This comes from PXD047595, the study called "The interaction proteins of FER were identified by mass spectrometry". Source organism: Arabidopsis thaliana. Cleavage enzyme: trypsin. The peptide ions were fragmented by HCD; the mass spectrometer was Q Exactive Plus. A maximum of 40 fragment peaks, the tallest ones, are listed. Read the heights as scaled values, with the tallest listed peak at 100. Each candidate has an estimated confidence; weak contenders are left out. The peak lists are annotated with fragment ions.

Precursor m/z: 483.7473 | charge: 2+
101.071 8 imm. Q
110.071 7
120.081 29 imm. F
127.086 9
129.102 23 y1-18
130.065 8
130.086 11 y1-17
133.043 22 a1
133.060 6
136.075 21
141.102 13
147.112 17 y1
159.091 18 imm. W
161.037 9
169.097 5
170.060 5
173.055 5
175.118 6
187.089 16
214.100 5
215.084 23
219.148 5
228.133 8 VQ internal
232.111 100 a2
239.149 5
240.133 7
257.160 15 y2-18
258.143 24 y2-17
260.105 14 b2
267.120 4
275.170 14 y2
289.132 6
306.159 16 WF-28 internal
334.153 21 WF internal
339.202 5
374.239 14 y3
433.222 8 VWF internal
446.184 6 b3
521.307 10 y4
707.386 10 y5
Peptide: C[+57.0215]VWFVQK
Assignment confidence: near certain, 99%
PTMs: carbamidomethylation on C1
Formula: C46H67N11O10S
Precursor mass error: +0.8 ppm
Cleavages seen: 5 of 6
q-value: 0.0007
Cleavage: one end was not made by the enzyme
Residues whose order the peaks leave open: C1-V2